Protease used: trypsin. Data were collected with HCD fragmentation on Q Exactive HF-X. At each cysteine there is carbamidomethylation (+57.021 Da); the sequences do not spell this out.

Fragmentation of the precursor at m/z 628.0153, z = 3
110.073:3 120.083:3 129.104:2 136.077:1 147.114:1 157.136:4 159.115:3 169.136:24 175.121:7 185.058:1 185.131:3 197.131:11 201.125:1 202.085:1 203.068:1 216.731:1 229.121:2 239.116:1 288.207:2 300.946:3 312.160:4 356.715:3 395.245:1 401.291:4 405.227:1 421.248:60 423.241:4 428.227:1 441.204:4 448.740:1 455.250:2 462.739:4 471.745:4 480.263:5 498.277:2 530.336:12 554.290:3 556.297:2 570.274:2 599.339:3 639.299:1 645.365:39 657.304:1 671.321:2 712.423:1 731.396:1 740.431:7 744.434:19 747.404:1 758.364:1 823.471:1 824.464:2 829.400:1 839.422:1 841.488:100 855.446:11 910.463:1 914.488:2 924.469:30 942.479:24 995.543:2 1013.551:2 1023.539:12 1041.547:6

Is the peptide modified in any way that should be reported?
No, there is none to report.

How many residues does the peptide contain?
It has 17 residues.

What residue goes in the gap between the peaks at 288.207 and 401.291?
The observed gap, 113.084, agrees with the residue mass of leucine or isoleucine (L/I), 113.084.

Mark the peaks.
175.121: y1 +R, 288.207: y2 +L, 401.291: y3 +I, 530.336: y4 +E, 645.365: y5 +D, 744.434: y6 +V, 841.488: y7 +P, 421.248: y7^2, 185.131: b2 +AL, 423.241: b4 +TH, 480.263: b5 +G, 855.446: b8 +FLD, 428.227: b8^2, 942.479: b9 +S, 471.745: b9^2, 1041.547: b10 +V, 823.471: y7-H2O, 824.464: y7-NH3, 405.227: b4-H2O, 924.469: b9-H2O, 462.739: b9-H2O^2, 1023.539: b10-H2O, 157.136: a2, 395.245: a4, 914.488: a9, 1013.551: a10, 169.136: int(VP-CO), 185.058: int(DS-H2O), 197.131: int(VP), 201.125: int(LD-CO), 203.068: int(DS), 229.121: int(LD), 239.116: int(TH), 312.160: int(PVD), 441.204: int(PVDE), 554.290: int(PVDEI), 110.073: imm. H, 120.083: imm. F

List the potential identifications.
ALTHGFLDSVPVDEILR
Estimated confidence: 99%

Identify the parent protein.
ATP synthase subunit alpha (atpA, A0AAW9K0G7, Carnobacterium maltaromaticum), residues 439 to 455.

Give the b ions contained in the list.
b2, b4, b5, b8, b9 and b10.